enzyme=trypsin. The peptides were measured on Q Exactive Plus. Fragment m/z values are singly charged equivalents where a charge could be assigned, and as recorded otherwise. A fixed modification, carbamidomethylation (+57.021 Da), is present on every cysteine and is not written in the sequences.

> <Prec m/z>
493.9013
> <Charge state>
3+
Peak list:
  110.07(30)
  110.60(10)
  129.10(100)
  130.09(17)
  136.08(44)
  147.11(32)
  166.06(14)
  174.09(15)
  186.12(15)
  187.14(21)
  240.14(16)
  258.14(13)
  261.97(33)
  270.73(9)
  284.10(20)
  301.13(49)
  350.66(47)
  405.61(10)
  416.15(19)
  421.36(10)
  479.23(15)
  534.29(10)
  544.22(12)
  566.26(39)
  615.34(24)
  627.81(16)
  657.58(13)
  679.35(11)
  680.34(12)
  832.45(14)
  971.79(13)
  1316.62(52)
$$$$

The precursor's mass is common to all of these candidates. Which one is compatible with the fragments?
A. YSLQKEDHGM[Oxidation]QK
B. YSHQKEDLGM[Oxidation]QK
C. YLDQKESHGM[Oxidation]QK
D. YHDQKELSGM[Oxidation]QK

Result: D, YHDQKELSGM[Oxidation]QK. Number of matched b and y ions: 3 for A, 3 for B, 3 for C and 8 for D.

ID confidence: confident, 99%
Labelled peaks: 147.11: y1; 479.23: y4; 566.26: y5; 679.35: y6; 1316.62: y11; 301.13: b2; 416.15: b3; 544.22: b4; 129.10: y1-H2O; 130.09: y1-NH3; 258.14: y2-NH3; 615.34: y6-CH4SO; 110.07: imm(H); 136.08: imm(Y)